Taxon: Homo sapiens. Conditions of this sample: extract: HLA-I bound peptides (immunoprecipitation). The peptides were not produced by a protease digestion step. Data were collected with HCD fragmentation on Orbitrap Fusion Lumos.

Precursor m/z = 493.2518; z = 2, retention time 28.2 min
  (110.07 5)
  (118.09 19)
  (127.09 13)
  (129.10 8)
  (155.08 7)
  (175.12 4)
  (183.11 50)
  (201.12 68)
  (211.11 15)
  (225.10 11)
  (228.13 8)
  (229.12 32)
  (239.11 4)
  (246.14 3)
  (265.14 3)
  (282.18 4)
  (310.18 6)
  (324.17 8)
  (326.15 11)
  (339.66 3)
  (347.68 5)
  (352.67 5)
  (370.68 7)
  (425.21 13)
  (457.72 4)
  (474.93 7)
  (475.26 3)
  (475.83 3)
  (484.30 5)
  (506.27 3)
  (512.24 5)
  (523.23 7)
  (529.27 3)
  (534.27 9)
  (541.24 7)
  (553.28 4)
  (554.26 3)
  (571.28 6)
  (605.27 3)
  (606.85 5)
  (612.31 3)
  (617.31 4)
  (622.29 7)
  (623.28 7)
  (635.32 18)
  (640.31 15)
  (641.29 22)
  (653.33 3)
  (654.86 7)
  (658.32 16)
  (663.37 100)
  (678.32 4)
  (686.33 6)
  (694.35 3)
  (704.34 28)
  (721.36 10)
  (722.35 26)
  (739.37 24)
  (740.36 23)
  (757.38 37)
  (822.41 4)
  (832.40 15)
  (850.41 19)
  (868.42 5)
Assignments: Imm-H = 110.07 | y1 = 118.09 | a2 = 201.12 | b2-H2O = 211.11 | internal SH = 225.10 | y2-H2O = 228.13 | b2 = 229.12 | internal HT = 239.11 | y2 = 246.14 | b3-H2O = 310.18 | internal VSH = 324.17 | internal SHT = 326.15 | b7 2+ = 370.68 | internal VSHT = 425.21 | b5-H2O = 534.27 | y5-H2O = 553.28 | y5-NH3 = 554.26 | y5 = 571.28 | b6-H2O = 635.32 | y6-H2O = 640.31 | y6-NH3 = 641.29 | b6 = 653.33 | y6 = 658.32 | b7-H2O = 722.35 | y7-H2O = 739.37 | b7 = 740.36 | y7 = 757.38 | b8-H2O = 850.41 | b8 = 868.42
Possible identities:
1. EVVSHTSQV (99%)
Mods: none
Calculated mass: 984.4876 Da
Share of listed intensity explained: 55%
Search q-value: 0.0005
Measured neutral mass: 984.489 Da
Order not fixed by the main ion series: E1-V2, H5-T6